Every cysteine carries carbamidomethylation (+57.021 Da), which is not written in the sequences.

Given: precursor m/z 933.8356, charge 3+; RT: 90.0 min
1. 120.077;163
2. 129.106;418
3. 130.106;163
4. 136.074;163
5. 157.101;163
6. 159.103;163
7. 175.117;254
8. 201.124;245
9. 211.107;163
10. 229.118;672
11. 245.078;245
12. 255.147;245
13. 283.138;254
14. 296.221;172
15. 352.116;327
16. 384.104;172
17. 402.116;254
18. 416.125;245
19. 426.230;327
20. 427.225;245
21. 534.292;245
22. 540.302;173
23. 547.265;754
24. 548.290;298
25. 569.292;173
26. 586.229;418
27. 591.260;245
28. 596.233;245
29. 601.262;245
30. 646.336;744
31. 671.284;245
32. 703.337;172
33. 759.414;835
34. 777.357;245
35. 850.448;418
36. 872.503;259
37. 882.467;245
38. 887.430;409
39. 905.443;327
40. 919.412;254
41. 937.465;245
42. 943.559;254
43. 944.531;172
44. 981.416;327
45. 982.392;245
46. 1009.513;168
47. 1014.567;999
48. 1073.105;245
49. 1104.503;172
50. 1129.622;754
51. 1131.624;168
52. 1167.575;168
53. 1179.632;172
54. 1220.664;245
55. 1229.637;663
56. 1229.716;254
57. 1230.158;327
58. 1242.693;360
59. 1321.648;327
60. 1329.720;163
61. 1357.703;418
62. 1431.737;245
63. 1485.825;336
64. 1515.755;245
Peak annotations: 175.117 is y1+ +R, 547.265 is y5+, 646.336 is y6+ +V, 759.414 is y7+ +L, 872.503 is y8+ +I, 1014.567 is y10+ +AA, 1129.622 is y11+ +D, 1242.693 is y12+ +L, 1357.703 is y13+ +D, 1485.825 is y14+ +K, 1073.105 is y20++, 1229.637 is y23++ +PTD, 229.118 is b2+ +EV, 540.302 is b5+ +IPT, 255.147 is y2-NH3+, 1220.664 is y23-H2O++, 211.107 is b2-H2O+, 201.124 is a2+
Best candidate: EVIPTDKVEVGFKDLDAAILVGSMPR - likely; or EVIPTDKVDVAFKDLDAAILVGSMPR - unlikely
Different peptides fit this precursor.
Observed mass: 2798.485 Da

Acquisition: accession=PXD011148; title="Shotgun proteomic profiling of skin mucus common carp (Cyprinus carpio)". The sample is from Cyprinus carpio. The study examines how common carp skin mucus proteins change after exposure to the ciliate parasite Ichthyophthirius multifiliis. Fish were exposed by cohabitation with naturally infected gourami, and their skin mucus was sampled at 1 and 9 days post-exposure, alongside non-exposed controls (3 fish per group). The sample: material: skin mucus; treatment: Ichthyophthirius multifiliis exposure by cohabitation; time: 9 days post-exposure; group: exposed 9 days. The peptides result from digestion with trypsin. The experiment used TripleTOF 5600 as its mass spectrometer.